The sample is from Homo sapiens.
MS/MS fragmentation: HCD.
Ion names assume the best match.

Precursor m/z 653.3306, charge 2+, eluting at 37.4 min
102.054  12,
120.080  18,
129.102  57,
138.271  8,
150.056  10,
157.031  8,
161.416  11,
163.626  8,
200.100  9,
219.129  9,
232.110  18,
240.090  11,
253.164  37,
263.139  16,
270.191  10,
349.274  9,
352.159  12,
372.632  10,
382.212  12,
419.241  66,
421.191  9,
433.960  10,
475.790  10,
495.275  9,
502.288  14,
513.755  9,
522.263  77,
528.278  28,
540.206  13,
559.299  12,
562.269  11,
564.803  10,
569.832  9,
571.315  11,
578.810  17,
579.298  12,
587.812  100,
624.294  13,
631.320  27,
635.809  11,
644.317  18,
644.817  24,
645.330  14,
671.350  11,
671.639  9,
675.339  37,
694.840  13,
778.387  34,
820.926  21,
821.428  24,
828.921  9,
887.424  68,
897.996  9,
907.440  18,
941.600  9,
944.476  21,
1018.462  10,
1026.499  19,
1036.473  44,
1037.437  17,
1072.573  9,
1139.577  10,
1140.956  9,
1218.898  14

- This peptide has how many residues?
  A total of 10 residues.

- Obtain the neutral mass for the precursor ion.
  Mass (neutral) 1304.647 Da, computed as (m/z − 1.00728) × 2.

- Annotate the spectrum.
  102.05 [Imm-E] | 120.08 [Imm-F] | 150.06 [y(1)] | 253.16 [b(2)-NH3] | 263.14 [y(2)] | 270.19 [b(2)] | 382.21 [b(3)-NH3] | 419.24 [y(3)] | 513.76 [b(8)-NH3++] | 522.26 [b(8)++] | 528.28 [b(4)] | 578.81 [b(9)++] | 631.32 [y(5)] | 644.32 [p-H2O++] | 644.82 [p-NH3++] | 675.34 [b(5)] | 778.39 [y(6)] | 887.42 [b(7)] | 907.44 [y(7)] | 1018.46 [y(8)-H2O] | 1026.50 [b(8)-NH3] | 1036.47 [y(8)] | 1139.58 [b(9)-NH3]

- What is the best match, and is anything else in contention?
  IREEFPDRIM - 99%

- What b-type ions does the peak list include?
  b2, b4, b5, b7, b8 and b9.

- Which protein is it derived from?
  Tubulin beta-4A chain (TUBB4A, P04350), residues 155 to 164; number of other genes with the same peptide: 1.